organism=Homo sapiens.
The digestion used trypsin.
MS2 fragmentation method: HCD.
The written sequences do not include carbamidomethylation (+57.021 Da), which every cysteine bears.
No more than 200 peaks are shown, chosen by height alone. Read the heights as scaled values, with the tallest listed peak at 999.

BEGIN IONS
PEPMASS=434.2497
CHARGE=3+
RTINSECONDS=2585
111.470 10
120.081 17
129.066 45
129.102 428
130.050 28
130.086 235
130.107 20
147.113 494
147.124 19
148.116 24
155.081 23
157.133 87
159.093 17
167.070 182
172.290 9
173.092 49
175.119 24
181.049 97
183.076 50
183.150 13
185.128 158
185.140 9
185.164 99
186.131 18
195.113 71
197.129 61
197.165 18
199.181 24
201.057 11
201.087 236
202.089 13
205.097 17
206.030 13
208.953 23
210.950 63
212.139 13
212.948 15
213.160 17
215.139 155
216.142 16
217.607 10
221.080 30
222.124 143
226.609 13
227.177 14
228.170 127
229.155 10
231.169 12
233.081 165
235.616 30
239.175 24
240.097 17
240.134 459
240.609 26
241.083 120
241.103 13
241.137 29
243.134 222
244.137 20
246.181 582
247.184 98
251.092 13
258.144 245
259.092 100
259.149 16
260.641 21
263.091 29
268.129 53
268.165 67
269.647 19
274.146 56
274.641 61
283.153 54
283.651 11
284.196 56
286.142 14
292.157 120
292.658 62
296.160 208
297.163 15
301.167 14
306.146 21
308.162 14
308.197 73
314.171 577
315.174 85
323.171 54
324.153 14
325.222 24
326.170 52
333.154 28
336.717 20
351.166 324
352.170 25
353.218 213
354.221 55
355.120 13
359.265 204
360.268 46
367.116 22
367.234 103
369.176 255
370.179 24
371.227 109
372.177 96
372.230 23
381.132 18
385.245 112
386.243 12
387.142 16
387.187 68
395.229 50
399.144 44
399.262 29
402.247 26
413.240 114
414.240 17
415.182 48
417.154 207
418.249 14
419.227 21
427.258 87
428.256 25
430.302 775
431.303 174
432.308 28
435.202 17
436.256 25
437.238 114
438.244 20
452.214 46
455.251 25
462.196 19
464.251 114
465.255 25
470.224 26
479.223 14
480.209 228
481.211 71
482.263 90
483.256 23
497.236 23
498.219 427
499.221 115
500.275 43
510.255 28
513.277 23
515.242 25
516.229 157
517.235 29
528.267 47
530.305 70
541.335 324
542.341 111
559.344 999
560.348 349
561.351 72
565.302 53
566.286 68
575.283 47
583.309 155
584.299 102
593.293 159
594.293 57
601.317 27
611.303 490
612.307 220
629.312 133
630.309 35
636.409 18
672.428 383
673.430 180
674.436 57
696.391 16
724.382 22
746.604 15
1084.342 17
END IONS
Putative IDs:
1) EKEEILEALVK | almost certain, 99%
Mods: none; Elemental formula: C58H101N13O20; Monoisotopic mass: 1299.7286 Da; Mass error: -1.0 ppm; Intensity explained: 66%; Protein's organism: Homo sapiens; Measured neutral mass: 1299.727 Da
Explained peaks: 129.10 -> y1-H2O+ | 130.09 -> y1-NH3+ | 130.11 -> y1-H2O+ iso1 | 147.11 -> y1+ | 148.12 -> y1+ iso1 | 157.13 -> int AL-CO | 173.09 -> int EA-CO | 183.08 -> int EA-H2O | 185.13 -> int AL | 185.16 -> int LV-CO | 186.13 -> int AL iso1 | 199.18 -> int IL-CO | 201.09 -> int EA | 202.09 -> int EA iso1 | 213.16 -> int LV | 215.14 -> int EI-CO | 216.14 -> int EI-CO iso1 | 227.18 -> int IL | 228.17 -> y2-H2O+ | 229.16 -> y2-NH3+ | 240.13 -> b2-H2O+ | 241.08 -> int EE-H2O | 243.13 -> int EI | 244.14 -> int EI iso1 | 246.18 -> y2+ | 247.18 -> y2+ iso1 | 258.14 -> b2+ | 259.09 -> int EE | 259.15 -> b2+ iso1 | 284.20 -> int ALV | 296.16 -> int LEA-H2O | 297.16 -> int LEA-H2O iso1 | 314.17 -> int LEA | 315.17 -> int LEA iso1 | 336.72 -> y6++ | 359.27 -> y3+ | 360.27 -> y3+ iso1 | 369.18 -> b3-H2O+ | 370.18 -> b3-H2O+ iso1 | 372.18 -> int EEI | 387.19 -> b3+ | 413.24 -> int EALV | 414.24 -> int EALV iso1 | 430.30 -> y4+ | 431.30 -> y4+ iso1 | 432.31 -> y4+ iso2 | 498.22 -> b4-H2O+ | 499.22 -> b4-H2O+ iso1 | 516.23 -> b4+ | 517.24 -> b4+ iso1 | 541.34 -> y5-H2O+ | 542.34 -> y5-H2O+ iso1 | 559.34 -> y5+ | 560.35 -> y5+ iso1 | 561.35 -> y5+ iso2 | 601.32 -> a5+ | 611.30 -> b5-H2O+ | 612.31 -> b5-H2O+ iso1 | 629.31 -> b5+ | 672.43 -> y6+ | 673.43 -> y6+ iso1 | 674.44 -> y6+ iso2 | 724.38 -> b6-H2O+